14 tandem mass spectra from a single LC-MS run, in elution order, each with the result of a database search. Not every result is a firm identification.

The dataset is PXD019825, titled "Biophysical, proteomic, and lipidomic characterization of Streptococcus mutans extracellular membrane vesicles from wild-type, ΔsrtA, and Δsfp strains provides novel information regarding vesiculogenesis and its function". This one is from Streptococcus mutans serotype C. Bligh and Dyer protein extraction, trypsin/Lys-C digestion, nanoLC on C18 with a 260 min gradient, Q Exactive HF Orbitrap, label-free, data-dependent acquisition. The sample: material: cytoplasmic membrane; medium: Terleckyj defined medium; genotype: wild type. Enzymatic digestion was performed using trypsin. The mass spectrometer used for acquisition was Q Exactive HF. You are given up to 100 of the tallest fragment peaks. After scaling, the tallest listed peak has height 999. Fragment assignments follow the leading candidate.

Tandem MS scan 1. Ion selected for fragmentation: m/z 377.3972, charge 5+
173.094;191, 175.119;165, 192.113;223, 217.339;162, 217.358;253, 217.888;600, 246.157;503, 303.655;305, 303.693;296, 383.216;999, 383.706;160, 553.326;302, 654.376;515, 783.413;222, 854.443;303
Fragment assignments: 175.119 y1 | 246.157 y2 | 383.216 y3 | 192.113 y3^2 | 553.326 y5 | 654.376 y6 | 783.413 y7 | 854.443 y8
Putative peptide: MASKDFHIVAETGIHAR
Assignment confidence: fairly high, 90%
Precursor mass error: -1.2 ppm; Protein match: Phosphocarrier protein HPr (ptsH, P45596); Residues: 1-17; Observed mass: 1881.950 Da; Residues the ladder does not order: M1-V9, G13-I14

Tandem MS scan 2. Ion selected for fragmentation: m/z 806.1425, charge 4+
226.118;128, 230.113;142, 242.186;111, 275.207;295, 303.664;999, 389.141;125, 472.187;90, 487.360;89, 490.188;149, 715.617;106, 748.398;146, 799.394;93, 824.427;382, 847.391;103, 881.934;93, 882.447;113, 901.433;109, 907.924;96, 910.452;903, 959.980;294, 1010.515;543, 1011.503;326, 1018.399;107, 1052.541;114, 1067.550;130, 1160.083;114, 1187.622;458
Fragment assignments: 275.207 y2 | 487.360 y4 | 1187.622 y11 | 824.427 y16^2 | 881.934 y17^2 | 910.452 y18^2 | 959.980 y19^2 | 1010.515 y20^2 | 1160.083 y23^2 | 389.141 b3 | 490.188 b4 | 1018.399 b9 | 901.433 y18-H2O^2 | 472.187 b4-H2O | 230.113 internal TQ | 242.186 internal LK
Putative peptide: SDWTQADVDALTVGDSSTGKGGDN[+0.9840]LNEVLKK
Assignment confidence: low, 45%
Other candidates: SDWTQADVDALTVGDSSTGKGGDNLN[+0.9840]EVLKK, low, 40%
Protein match: MFS transporter (IGS65_006205, A0AAX1K0G0); Residues: 320-350; Observed mass: 3220.541 Da

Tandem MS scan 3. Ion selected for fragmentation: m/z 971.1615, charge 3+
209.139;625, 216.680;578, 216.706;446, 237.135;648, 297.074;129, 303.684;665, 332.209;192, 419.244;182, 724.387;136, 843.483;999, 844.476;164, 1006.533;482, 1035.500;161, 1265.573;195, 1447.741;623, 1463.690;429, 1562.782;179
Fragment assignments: 419.244 y3 | 843.483 y7 | 1006.533 y8 | 1447.741 y12 | 724.387 y12^2 | 1562.782 y13 | 237.135 b2 | 1463.690 b14 | 332.209 b3-H2O | 209.139 a2
Putative peptide: HVLNLEGANSAELDPDTKYPVIDIMR as its M+1 isotope
Assignment confidence: low, 60%
Observed mass: 2910.463 Da (M+1 peak)

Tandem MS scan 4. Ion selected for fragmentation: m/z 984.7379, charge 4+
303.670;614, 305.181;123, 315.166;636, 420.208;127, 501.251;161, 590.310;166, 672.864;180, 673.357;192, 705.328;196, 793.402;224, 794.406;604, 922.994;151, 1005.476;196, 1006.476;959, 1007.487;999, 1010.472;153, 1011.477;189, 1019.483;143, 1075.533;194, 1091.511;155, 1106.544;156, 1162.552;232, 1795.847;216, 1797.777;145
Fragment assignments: 305.181 y3 | 420.208 y4 | 590.310 y6 | 705.328 y7 | 1091.511 y10 | 1162.552 y11 | 1795.847 y17 | 1075.533 y20^2 | 315.166 b3 | 1010.472 y19-NH3^2
Putative peptide: TVNVQGGGSGTGLSQVQSGAIQIGNSDLFAEEKDGIDASK as its M+1 isotope
Assignment confidence: low, 55%
Observed mass: 3934.922 Da (M+1 peak)

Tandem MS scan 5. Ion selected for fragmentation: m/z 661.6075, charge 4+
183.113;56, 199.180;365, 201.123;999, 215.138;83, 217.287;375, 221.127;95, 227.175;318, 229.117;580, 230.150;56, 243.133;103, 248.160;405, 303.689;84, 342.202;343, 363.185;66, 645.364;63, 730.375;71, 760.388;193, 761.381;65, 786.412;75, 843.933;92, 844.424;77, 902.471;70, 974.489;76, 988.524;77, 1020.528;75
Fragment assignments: 248.160 y2 | 363.185 y3 | 902.471 y8 | 786.412 y14^2 | 843.933 y15^2 | 229.117 b2 | 342.202 b3 | 230.150 y2-H2O | 201.123 a2 | 199.180 internal LL-CO | 215.138 internal LE-CO | 227.175 internal LL | 243.133 internal LE
Putative peptide: DLLLLEMKDNNSVRVPLSEIDTK as its M+1 isotope
Assignment confidence: fairly high, 85%
Protein match: Cell division protein DivIB (divIB, A0AAX1K0R0); Residues: 273-295; Observed mass: 2642.401 Da (M+1 peak); Residues the ladder does not order: D1-L2, L4-K8, N10-V15, P16-I20, T22-K23

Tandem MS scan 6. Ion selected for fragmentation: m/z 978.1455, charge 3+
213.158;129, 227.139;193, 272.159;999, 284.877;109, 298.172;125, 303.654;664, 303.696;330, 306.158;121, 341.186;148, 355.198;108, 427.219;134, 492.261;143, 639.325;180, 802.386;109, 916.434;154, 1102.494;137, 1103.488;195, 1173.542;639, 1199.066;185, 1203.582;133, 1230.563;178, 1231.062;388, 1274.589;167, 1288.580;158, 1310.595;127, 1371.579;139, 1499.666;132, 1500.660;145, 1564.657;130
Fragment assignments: 306.158 y2 | 492.261 y4 | 639.325 y5 | 802.386 y6 | 916.434 y7 | 1102.494 y9 | 1173.542 y10 | 1288.580 y11 | 1230.563 y21^2 | 272.159 b3 | 213.158 internal VL | 298.172 internal LSP | 427.219 internal SPLE | 1103.488 y9 M+1 | 1231.062 y21^2 M+1
Putative peptide: TAVLSPLESLTQKQM[+15.9949]DAGENYFSVMR as its M+1 isotope
Assignment confidence: very low, 35%
Other candidates: TAVLSPLESLTQKQ[+0.9840]M[+15.9949]DAGENYFSVMR, very low, 30%; TAVLSPLESLTQ[+0.9840]KQM[+15.9949]DAGENYFSVMR, very low, 25%
Protein match: Zinc ABC transporter substrate-binding protein AdcA (IGS65_001820, A0AAX1K462); Residues: 275-300; Observed mass: 2931.415 Da (M+1 peak)

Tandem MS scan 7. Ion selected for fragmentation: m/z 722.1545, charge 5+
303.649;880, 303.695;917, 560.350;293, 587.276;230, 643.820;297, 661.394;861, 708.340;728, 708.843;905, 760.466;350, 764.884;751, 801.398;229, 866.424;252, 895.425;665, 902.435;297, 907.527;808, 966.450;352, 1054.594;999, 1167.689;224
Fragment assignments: 560.350 y5 | 661.394 y6 | 760.466 y7 | 907.527 y8 | 1054.594 y9 | 1167.689 y10 | 801.398 y14^2 | 587.276 b10^2 | 643.820 b11^2 | 708.340 b12^2 | 764.884 b13^2 | 708.843 b12^2 M+1
Putative peptide: STFKDHNTELLELFEAEDGDM[+15.9949]IFFVTGSLKR as its M+1 isotope
Assignment confidence: fairly high, 90%
Protein match: Aspartate--tRNA(Asp/Asn) ligase (aspS1, Q8DSG3); Residues: 368-398; Observed mass: 3605.736 Da (M+1 peak); Residues the ladder does not order: S1-L10, F14-E17, D18-M21, G27-R31

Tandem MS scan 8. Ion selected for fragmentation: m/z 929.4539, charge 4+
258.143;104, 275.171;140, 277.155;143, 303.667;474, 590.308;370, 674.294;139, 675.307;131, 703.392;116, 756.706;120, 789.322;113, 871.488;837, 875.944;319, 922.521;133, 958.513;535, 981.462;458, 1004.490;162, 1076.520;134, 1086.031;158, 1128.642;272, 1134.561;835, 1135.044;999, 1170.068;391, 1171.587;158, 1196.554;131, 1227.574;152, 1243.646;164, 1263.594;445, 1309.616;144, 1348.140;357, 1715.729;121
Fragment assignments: 981.462 y7 | 875.944 y14^2 | 1004.490 y16^2 | 1086.031 y17^2 | 1134.561 y18^2 | 756.706 y18^3 | 1170.068 y19^2 | 1227.574 y20^2 | 1348.140 y23^2 | 277.155 b2 | 1076.520 b10 | 674.294 b6-NH3 | 1171.587 b11-H2O
Putative peptide: LYEN[+0.9840]GINTLGIADAPYEQLSQGLRDHLTEYYR as its M+1 isotope
Assignment confidence: medium, 80%
Other candidates: LYENGIN[+0.9840]TLGIADAPYEQLSQGLRDHLTEYYR as its M+1 isotope, very low, 10%
Protein match: ATP-grasp domain-containing protein (IGS65_001745, A0AAX1K3A0); Residues: 25-56; Observed mass: 3713.786 Da (M+1 peak)

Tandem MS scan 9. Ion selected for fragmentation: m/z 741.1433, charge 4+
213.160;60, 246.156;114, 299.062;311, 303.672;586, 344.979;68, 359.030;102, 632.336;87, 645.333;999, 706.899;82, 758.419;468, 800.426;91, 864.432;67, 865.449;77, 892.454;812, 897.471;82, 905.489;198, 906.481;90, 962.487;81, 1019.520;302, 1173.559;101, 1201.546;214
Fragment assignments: 246.156 y2 | 645.333 y6 | 758.419 y7 | 905.489 y8 | 1019.520 y9 | 897.471 b8 | 706.899 b13^2
Putative peptide: GDPLRKETFALLAADETLNFIGNVEAR as its M+1 isotope
Assignment confidence: fairly high, 90%
Protein match: Phosphate acyltransferase (plsX, Q8DWL9); Residues: 185-211; Observed mass: 2960.544 Da (M+1 peak); Residues the ladder does not order: G1-T8, F9-A13, A14-L18, G22-E25, A26-R27

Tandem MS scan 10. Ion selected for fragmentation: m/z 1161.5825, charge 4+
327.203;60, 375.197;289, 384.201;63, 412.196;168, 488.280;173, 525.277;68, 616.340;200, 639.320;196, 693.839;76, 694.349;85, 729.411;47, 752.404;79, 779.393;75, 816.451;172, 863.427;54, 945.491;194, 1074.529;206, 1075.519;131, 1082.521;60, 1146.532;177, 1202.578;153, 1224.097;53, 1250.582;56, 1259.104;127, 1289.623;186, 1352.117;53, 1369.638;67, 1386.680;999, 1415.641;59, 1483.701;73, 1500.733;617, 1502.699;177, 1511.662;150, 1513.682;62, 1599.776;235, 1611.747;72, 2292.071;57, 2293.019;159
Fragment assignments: 375.197 y3 | 488.280 y4 | 616.340 y5 | 729.411 y6 | 816.451 y7 | 945.491 y8 | 1074.529 y9 | 1202.578 y10 | 1289.623 y11 | 1386.680 y12 | 693.839 y12^2 | 1500.733 y13 | 1599.776 y14 | 779.393 b6 | 1415.641 b12 | 2292.071 b19 | 1146.532 b19^2 | 1259.104 b22^2 | 1352.117 b23^2 | 1369.638 y12-NH3 | 1483.701 y13-NH3 | 1250.582 b11-H2O | 412.196 internal PGAW | 525.277 internal PGAWI | 639.320 internal PGAWIN
Putative peptide: MKQMFLSTATEFKEIETFEPGAWINLVNPSQEESLQIAER as its M+1 isotope
Assignment confidence: fairly high, 85%
Protein match: Magnesium transporter CorA family protein (IGS65_009190, A0AAX1K2B5); Residues: 1-40; Observed mass: 4642.301 Da (M+1 peak); Residues the ladder does not order: M1-L6, S7-F12, K13-E19, P20-A22, I24-L26, A38-R40

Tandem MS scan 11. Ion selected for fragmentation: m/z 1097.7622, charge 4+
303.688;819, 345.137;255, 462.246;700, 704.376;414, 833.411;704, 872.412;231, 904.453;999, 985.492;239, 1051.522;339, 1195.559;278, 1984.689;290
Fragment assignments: 462.246 y4 | 704.376 y6 | 833.411 y7 | 904.453 y8 | 1051.522 y9 | 1195.559 y11 | 872.412 b7 | 985.492 b8 | 345.137 internal TNE
Putative peptide: VTNEIEWLTADEEDEFTVAQANSKLNEDGSFAEEIVMGR as its M+1 isotope
Assignment confidence: low, 50%
Observed mass: 4387.020 Da (M+1 peak)

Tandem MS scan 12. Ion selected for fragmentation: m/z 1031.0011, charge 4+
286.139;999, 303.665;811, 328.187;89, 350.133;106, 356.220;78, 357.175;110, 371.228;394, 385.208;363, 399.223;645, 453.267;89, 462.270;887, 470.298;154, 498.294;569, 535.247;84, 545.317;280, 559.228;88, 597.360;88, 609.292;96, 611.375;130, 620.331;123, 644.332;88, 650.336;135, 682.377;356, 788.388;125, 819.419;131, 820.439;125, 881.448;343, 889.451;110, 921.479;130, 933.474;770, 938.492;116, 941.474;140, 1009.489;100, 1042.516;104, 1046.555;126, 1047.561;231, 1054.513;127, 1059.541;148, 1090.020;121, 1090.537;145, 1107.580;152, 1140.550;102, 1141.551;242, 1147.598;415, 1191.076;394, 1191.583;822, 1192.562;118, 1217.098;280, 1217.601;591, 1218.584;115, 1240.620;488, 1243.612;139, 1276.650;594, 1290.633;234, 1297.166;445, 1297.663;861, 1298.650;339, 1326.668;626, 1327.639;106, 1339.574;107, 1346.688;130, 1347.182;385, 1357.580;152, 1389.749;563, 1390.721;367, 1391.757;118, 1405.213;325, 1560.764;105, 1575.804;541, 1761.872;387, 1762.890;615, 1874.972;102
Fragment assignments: 545.317 y4 | 682.377 y5 | 933.474 y8 | 1046.555 y9 | 1147.598 y10 | 1276.650 y11 | 1389.749 y12 | 1575.804 y13 | 1761.872 y14 | 881.448 y14^2 | 1874.972 y15 | 1059.541 y17^2 | 1217.098 y20^2 | 1290.633 y21^2 | 356.220 b3 | 1357.580 b12 | 1107.580 y18-NH3^2 | 788.388 b7-H2O | 1339.574 b12-H2O | 286.139 internal N[+0.9840]GI | 350.133 internal EYG | 357.175 internal INE | 1217.601 y20^2 M+1 | 1762.890 y14 M+1
Putative peptide: LLEEYGTYESN[+0.9840]GIAFSDINEIWWLETIGGHHWIAR
Assignment confidence: medium, 70%
Other candidates: LLEEYGTYESNGIAFSDINEIWWLETIGGHHWIAR as its M+1 isotope, very low, 20%
Protein match: Dipeptidase (IGS65_001815, A0AAX1K648); Residues: 140-174; Observed mass: 4119.975 Da

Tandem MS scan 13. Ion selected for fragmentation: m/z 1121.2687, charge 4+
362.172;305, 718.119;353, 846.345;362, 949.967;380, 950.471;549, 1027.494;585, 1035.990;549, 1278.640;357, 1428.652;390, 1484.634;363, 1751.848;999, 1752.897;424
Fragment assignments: 1027.494 y9 | 1751.848 y16 | 949.967 y17^2 | 1035.990 y19^2 | 1484.634 b12 | 950.471 y17^2 M+1
Putative peptide: VFVDYLNNC[+57.0215]TEEVILDDQGWGDFPVQEASLSAWVNKDAH as its M+1 isotope
Assignment confidence: very low, 30%
Other candidates: VFVDYLNN[+0.9840]C[+57.0215]TEEVILDDQGWGDFPVQEASLSAWVNKDAH, very low, 10%; VFVDYLN[+0.9840]NC[+57.0215]TEEVILDDQGWGDFPVQEASLSAWVNKDAH, very low, 10%; VFVDYLNNC[+57.0215]TEEVILDDQ[+0.9840]GWGDFPVQEASLSAWVNKDAH, very low, 5%
Observed mass: 4481.046 Da (M+1 peak)

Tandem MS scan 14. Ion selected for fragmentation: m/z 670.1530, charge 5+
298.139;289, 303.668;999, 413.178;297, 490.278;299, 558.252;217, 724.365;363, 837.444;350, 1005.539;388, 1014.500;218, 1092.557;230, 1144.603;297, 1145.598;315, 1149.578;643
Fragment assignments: 724.365 y6 | 837.444 y7 | 1005.539 y9 | 1092.557 y10 | 1149.578 y11 | 1144.603 b10 | 558.252 b5-H2O | 1014.500 b9-NH3 | 1145.598 b10 M+1
Putative peptide: EFIDAVKNNIPSNNLVDTVIGSPALFLEGMK as its M+1 isotope
Assignment confidence: low, 45%
Other candidates: EFIDAVKNNIPSNN[+0.9840]LVDTVIGSPALFLEGMK, very low, 5%; EFIDAVKNNIPSN[+0.9840]NLVDTVIGSPALFLEGMK, very low, 5%
Observed mass: 3345.729 Da (M+1 peak)